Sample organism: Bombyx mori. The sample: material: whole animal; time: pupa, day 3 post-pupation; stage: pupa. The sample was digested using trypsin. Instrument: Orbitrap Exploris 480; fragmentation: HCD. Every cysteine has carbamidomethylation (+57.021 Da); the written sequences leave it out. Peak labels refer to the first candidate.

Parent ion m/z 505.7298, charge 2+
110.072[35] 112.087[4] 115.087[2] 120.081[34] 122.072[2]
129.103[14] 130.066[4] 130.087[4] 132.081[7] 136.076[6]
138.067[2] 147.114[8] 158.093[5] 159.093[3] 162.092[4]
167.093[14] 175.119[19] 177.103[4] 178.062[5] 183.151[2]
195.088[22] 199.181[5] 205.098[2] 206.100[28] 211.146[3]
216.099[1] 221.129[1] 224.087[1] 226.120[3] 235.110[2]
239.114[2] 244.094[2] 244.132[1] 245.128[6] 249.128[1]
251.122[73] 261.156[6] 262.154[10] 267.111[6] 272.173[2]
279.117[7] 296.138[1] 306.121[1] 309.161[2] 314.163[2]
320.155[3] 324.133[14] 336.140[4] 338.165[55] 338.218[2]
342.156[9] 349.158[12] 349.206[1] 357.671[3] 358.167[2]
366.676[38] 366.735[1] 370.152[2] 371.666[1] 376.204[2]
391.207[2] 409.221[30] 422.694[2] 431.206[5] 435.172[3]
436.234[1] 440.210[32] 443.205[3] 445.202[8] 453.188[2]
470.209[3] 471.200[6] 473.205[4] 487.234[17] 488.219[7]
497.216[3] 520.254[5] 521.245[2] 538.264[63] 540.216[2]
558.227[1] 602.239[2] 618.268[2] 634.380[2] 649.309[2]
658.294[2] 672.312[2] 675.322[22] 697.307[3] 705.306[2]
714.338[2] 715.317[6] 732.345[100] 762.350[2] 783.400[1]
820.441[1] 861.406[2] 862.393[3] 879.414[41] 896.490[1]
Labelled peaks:
y1+ +R 175.119
y2+ +S 262.154
y3+ +F 409.221
y4+ +E 538.264
y5+ +H 675.322
y5++ 338.165
y6+ +G 732.345
y6++ 366.676
y7+ +F 879.414
y7++ 440.210
b2+ +MF 279.117
b3+ +G 336.140
b5+ +HE 602.239
y1-NH3+ 158.093
y2-NH3+ 245.128
y3-H2O+ 391.207
y4-H2O+ 520.254
y5-NH3+ 658.294
y6-H2O+ 714.338
y6-NH3+ 715.317
y6-H2O++ 357.671
y6-NH3++ 358.167
y7-H2O+ 861.406
y7-NH3+ 862.393
y7-H2O++ 431.206
a2+ 251.122
precursor-NH3++ 497.216
int GH-CO 167.093
int FG-CO 177.103
int GH 195.088
int FG 205.098
int FS 235.110
int HE-CO 239.114
int HE 267.111
int GHE-H2O 306.121
int GHE 324.133
int FGH 342.156
int FGHE 471.200
H immonium 110.072
R-NH3 immonium 112.087
F immonium 120.081
Best match: MFGHEFSR 99%
PTMs: none
Formula: C45H63N13O12S
Monoisotopic mass: 1009.4440 Da
Explained intensity: 76%
Bond coverage: 7 of 7
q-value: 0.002
Measured neutral mass: 1009.445 Da
Residues the ladder does not order: none